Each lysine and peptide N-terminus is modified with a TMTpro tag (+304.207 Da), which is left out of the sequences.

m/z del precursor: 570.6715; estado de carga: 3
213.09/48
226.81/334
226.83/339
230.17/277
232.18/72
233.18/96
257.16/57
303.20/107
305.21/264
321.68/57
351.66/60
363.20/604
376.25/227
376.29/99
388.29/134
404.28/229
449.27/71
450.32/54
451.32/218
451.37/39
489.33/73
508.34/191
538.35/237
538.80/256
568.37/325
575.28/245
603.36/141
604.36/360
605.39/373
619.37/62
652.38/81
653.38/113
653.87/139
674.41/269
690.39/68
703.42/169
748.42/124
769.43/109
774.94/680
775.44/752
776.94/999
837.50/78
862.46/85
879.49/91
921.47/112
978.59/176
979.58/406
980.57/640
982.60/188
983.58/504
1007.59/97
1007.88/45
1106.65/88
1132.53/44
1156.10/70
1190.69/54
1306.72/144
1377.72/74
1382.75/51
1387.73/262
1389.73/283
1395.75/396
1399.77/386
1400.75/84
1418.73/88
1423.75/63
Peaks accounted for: y3 = 363.20, y5 = 575.28, y6 = 1007.59, y7 = 1106.65, y9 = 1306.72, y9^2 = 653.87, b1 = 404.28, b3 = 604.36, b4 = 703.42, b5^2 = 568.37, b7^2 = 674.41, a1 = 376.29, intact tag = 305.21
Peptide candidates:
1. VEAVKPDSTR (0.95)
Theoretical neutral mass: 1708.9969 Da
Mass error: -2.5 ppm
Matched intensity: 22%
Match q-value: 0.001
Protein's organism: Bdellovibrio bacteriovorus
Stretches of unproven order: E2-A3, P6-D7, S8-R10

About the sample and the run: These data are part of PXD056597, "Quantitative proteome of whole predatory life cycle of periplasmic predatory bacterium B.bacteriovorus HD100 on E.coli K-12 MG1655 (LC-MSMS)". The sample material stems from Bdellovibrio bacteriovorus HD100. Recorded for this sample: strain: HD100 and K-12 MG1655; material: cell pellet; genotype: wild type; medium: Ca/HEPES buffer. Proteolysis: trypsin. The instrument in this experiment was Orbitrap Fusion Lumos.